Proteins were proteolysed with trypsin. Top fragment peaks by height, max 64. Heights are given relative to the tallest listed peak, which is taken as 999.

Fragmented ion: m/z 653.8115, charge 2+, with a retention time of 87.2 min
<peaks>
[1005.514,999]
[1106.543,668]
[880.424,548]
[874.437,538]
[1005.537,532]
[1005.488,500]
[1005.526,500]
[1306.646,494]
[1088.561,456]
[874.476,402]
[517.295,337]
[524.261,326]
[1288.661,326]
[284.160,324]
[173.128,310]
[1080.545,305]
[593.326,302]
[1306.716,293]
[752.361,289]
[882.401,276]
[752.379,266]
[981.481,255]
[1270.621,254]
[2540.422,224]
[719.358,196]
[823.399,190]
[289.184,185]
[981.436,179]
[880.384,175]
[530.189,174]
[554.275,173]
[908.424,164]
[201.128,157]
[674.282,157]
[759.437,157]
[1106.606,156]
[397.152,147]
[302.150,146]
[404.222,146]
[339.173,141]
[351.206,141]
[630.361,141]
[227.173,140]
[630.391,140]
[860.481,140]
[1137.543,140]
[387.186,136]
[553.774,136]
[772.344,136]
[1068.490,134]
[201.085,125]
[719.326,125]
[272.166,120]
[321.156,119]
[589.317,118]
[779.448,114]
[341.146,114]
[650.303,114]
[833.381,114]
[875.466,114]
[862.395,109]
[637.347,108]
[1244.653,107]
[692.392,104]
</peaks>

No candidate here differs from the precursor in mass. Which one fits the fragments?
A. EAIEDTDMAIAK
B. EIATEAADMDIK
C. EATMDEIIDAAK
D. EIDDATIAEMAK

C, namely EATMDEIIDAAK. Matched ions (b and y): 3 for A, 0 for B, 10 for C and 0 for D.

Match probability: 0.99
Annotated peaks: 289.184: y3 +AAK | 404.222: y4 +D | 517.295: y5 +I | 630.391: y6 +I | 759.437: y7 +E | 874.437: y8 +D | 1005.488: y9 +M | 1106.543: y10 +T | 553.774: y10++ | 201.085: b2 +EA | 272.166: y3-NH3 | 387.186: y4-NH3 | 530.189: b5-H2O | 554.275: y10++ isotope